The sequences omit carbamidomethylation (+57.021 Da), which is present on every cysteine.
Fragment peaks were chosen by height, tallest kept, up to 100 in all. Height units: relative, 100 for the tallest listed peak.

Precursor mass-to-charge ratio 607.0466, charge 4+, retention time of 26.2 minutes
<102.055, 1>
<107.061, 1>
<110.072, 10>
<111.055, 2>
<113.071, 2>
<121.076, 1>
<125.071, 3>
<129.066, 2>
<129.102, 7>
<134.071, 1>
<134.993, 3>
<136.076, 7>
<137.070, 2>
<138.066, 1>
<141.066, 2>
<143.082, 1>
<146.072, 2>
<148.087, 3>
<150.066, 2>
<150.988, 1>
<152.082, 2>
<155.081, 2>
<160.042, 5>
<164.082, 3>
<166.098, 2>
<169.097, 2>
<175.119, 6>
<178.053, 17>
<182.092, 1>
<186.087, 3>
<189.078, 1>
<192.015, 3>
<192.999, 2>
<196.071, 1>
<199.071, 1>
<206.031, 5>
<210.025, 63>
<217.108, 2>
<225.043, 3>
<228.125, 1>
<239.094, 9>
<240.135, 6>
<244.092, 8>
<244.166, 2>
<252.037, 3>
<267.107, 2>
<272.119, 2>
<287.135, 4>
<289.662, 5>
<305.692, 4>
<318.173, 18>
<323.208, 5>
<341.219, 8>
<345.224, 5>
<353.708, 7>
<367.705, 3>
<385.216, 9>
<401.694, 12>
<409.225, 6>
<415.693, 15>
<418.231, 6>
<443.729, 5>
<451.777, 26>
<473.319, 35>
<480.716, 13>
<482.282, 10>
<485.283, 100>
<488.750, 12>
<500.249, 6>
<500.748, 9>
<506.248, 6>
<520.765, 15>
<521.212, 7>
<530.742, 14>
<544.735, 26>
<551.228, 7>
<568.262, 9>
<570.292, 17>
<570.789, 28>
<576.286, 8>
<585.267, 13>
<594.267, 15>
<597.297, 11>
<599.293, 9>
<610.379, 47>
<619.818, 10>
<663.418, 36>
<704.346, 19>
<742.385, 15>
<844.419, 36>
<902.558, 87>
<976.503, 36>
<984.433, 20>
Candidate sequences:
1) GGAEKYSHEEVVYGDGHHGLRK [high]
Modified residues: none | Formula: C105H157N33O34 | Calculated monoisotopic mass: 2424.1571 Da | Error: +0.1 ppm | Cleavages seen: 9 of 21 | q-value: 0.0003 | From protein: Uncharacterized protein (CHLRE_07g349350v5, A8IU42) | Residues: 27-48 | Neutral mass: 2424.157 Da
Ions assigned:
immonium E: 102.055
immonium H: 110.072
y1-18: 129.102
immonium Y: 136.076
b3: 186.087
y5(2+): 305.692
b8(2+): 415.693
y4: 473.319
y9(2+): 488.750
b10(2+): 544.735
y10(2+): 570.292
b11-18(2+): 585.267
b11(2+): 594.267
y5: 610.379
y11(2+): 619.818
y18(3+): 704.346
y9: 976.503

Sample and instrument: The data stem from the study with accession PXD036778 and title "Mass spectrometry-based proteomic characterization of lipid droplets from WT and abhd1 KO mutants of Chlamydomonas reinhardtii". The specimen is from Chlamydomonas reinhardtii. Sample details: material: isolated lipid droplets; treatment: nitrogen starvation; genotype: abhd1-1 knockout. Enzyme used for proteolysis: trypsin. Measurements were performed with Q Exactive HF as the instrument.